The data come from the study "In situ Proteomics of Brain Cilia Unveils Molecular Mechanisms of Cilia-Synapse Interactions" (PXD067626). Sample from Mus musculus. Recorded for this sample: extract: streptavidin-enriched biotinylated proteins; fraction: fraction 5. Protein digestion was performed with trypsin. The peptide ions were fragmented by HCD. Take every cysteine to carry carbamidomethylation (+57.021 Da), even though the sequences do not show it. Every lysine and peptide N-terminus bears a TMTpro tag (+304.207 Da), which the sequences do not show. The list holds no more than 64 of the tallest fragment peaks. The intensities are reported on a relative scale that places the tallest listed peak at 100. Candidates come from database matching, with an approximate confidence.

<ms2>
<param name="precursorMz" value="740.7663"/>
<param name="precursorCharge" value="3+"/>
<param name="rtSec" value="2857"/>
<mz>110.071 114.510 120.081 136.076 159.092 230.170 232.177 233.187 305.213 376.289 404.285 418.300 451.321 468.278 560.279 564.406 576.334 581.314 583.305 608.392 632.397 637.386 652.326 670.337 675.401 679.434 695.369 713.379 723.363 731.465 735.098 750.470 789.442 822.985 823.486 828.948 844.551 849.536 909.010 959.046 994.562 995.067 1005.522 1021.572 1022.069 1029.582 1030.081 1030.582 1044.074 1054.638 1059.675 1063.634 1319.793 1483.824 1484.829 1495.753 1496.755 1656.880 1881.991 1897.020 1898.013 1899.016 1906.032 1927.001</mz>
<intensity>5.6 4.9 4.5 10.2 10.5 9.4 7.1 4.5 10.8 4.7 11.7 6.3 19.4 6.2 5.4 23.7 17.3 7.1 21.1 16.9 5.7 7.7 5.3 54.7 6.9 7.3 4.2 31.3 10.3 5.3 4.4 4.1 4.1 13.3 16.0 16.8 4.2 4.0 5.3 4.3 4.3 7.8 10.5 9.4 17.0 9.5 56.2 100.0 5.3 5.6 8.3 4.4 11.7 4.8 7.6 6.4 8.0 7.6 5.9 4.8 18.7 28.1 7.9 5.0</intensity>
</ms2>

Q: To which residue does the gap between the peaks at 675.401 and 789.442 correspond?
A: The interval measures 114.041 and matches asparagine (N), residue mass 114.043.

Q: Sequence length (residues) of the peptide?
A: A total of 15 residues.

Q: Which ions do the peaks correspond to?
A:
451.321,y1
564.406,y2
679.434,y3
1059.675,y7
608.392,y8++
822.985,y12++
909.010,y14++
404.285,b1
576.334,b3
675.401,b4
789.442,b5
1005.522,b7
581.314,b8++
1656.880,b13
828.948,b13++
376.289,a1
735.098,precursor-NH3+++
305.213,cleaved tag
823.486,y12++ isotope

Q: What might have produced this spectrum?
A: VGDVNTDRPGLLDLK
Est. probability: 99%

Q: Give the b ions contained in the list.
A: b1, b3, b4, b5, b7, b8 and b13.

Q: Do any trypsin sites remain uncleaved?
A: No site was missed.

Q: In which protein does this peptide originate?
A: Acyl-CoA-binding protein (Dbi, P31786), residues 37 to 51.